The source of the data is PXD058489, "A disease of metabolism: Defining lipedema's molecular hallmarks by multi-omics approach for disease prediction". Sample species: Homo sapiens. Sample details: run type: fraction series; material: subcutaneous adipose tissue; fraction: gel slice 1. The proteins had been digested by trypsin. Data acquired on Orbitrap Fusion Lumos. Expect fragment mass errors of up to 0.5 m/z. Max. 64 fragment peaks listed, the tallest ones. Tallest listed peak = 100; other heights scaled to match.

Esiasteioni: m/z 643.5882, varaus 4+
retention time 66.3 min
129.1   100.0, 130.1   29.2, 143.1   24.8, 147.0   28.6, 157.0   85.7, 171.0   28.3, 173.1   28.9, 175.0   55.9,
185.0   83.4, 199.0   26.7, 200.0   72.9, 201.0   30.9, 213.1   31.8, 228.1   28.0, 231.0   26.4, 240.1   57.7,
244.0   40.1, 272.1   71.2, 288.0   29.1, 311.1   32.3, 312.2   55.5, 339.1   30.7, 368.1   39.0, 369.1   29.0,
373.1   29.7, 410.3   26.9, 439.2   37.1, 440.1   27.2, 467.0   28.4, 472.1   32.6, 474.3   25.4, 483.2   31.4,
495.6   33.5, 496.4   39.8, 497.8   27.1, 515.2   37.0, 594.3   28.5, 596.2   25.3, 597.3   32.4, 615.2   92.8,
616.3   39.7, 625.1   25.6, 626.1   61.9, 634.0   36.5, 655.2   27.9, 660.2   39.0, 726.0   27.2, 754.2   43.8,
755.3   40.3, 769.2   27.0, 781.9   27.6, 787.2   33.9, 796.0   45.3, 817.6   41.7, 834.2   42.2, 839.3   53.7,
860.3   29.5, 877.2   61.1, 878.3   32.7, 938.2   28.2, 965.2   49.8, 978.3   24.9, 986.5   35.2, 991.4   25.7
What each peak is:
ion	m/z
y1 +R	175.0
y2 +H	312.2
y3 +K[Carbamyl]	483.2
y12^3+	497.8
y13^2+ +A	781.9
y14^2+ +A	817.6
y17^2+ +AAV	938.2
y18^2+ +P	986.5
b2 +LA	185.0
b3 +S	272.1
b11-18	991.4
a3	244.0
a4	373.1
a2 or y1-18	157.0
y4 or b13-18^2+	596.2
ID: LASEAKPAAVAAENEEIGSHIK[Carbamyl]HR
P(correct): 85%
Formula: C109H179N35O37
Calculated monoisotopic mass: 2570.3201 Da
Share of listed intensity explained: 26%
Protein match: Talin-1 (TLN1, Q9Y490)
Protein positions: 1896-1919
Species: Homo sapiens
Residues whose order the peaks leave open: L1-A2, E4-K6, A8-V10, E13-I21